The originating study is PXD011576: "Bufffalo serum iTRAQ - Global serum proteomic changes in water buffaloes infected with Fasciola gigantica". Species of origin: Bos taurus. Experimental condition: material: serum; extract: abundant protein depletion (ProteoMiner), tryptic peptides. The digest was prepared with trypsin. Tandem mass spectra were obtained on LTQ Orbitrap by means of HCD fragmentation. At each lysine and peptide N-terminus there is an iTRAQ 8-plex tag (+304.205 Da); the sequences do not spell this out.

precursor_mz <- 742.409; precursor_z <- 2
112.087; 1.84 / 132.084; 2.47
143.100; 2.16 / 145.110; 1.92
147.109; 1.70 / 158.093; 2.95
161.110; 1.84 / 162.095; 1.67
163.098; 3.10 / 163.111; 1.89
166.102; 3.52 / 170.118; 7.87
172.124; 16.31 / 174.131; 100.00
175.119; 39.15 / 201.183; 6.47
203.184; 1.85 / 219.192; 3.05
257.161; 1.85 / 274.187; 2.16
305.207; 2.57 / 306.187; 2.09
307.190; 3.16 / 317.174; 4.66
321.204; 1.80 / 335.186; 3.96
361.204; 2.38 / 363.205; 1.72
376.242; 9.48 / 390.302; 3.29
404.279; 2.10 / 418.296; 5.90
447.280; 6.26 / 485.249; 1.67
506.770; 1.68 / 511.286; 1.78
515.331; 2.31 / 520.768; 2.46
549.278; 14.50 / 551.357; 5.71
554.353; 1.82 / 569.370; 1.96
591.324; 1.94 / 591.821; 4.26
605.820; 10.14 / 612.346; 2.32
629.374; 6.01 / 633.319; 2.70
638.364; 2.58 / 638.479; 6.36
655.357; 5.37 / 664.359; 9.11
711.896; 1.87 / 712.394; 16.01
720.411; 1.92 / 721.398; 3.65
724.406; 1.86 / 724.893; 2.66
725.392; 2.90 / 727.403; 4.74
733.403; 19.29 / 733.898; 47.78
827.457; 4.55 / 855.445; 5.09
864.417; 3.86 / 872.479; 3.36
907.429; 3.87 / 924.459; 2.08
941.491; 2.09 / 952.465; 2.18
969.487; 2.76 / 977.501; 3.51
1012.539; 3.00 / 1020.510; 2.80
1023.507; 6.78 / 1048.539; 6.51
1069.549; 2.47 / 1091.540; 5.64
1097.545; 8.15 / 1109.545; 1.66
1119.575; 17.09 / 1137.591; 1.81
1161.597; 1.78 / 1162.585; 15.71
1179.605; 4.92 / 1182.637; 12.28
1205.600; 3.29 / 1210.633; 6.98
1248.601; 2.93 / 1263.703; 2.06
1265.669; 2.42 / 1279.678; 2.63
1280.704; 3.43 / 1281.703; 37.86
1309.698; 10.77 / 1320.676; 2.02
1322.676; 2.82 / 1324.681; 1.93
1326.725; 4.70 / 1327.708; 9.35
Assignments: y1 175.119; y2 274.187; y5 515.331; y6 629.374; y9 924.459; b1 376.242; b2 447.280; b6 855.445; b7 969.487; b9 1097.545; b10 1210.633; b11 1309.698; y1-NH3 158.093; y2-NH3 257.161; y6-NH3 612.346; y9-NH3 907.429; y10-NH3 1020.510; y11-NH3 1091.540; b7-NH3 952.465; b8-NH3 1023.507; a6 827.457; a7 941.491; a9 1069.549; a10 1182.637; a11 1281.703; prec-H2O^2 733.403; prec-NH3^2 733.898; imm. R-NH3 112.087
Top hit: AAISGENAGLVR, carrying a sodium ion in place of a proton (+21.982 Da) at an undetermined site
Match confidence: probable, 90%
Close rivals: -
Protein match: Inter-alpha-trypsin inhibitor heavy chain H1 (ITIH1, Q0VCM5)
Taxon: Bos taurus
Observed mass: 1482.803 Da